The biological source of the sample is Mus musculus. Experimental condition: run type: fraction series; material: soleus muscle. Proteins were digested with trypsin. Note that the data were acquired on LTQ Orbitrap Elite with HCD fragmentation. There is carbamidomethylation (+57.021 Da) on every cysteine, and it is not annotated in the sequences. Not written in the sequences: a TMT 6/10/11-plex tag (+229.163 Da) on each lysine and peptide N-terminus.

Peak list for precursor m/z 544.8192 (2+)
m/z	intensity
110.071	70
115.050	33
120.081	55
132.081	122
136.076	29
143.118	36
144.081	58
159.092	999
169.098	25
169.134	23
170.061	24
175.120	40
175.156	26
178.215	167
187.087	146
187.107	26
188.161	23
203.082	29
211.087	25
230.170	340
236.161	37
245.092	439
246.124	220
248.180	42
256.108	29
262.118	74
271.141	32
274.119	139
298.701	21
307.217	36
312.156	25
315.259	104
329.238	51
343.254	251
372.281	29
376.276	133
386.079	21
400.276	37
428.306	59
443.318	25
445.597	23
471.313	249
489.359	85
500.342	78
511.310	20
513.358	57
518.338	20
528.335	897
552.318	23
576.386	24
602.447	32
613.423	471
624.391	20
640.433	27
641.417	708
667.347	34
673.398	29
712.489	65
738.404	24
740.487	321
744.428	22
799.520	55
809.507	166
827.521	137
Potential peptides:
1) LQGIVSWG, medium, 65%
2) LQGLVSWG, very low, 15%
3) IQGIVSWG, very low, 15%
These differ only by I and L, which have the same mass.
Observed mass: 1087.624 Da
Fragment matches, taking the likeliest candidate:
159.09 imm. W
169.10 internal VS-H2O
187.11 internal VS
230.17 tag ion
246.12 internal SW-CO
256.11 internal SW-H2O
262.12 y2
274.12 internal SW
315.26 a1
343.25 b1
443.32 a2
471.31 b2
500.34 a3
511.31 b3-NH3
528.34 b3
613.42 a4
624.39 b4-NH3
641.42 b4
712.49 a5
740.49 b5
799.52 a6
809.51 b6-H2O
827.52 b6